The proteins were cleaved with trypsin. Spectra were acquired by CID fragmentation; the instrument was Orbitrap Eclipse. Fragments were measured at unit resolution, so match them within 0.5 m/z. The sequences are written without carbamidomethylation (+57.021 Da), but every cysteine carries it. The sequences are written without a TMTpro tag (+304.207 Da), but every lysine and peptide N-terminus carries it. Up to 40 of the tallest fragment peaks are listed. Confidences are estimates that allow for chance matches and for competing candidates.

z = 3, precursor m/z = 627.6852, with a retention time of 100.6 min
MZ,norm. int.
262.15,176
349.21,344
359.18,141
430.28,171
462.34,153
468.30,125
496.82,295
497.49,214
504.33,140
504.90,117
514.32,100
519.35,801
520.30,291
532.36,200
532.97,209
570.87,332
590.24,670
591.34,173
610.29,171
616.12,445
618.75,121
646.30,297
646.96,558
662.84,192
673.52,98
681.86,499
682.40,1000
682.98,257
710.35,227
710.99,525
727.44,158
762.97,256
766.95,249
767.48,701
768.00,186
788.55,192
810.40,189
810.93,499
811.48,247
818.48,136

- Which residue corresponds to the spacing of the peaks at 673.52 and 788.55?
  The distance between the peaks is 115.03, which fits the residue mass of aspartate (D), 115.03.

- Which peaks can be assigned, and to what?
  262.15 y2; 349.21 y3; 462.34 y4; 519.35 y5; 818.48 y8; 673.52 b4; 788.55 b5; 532.36 b8^2; 646.30 b10^2; 681.86 b11^2; 710.35 b12^2; 766.95 b13^2; 810.93 b14^2; 590.24 y6 or b9^2; 520.30 y5+i

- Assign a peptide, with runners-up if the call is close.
  AILADFGADIAGLSSR (very strong)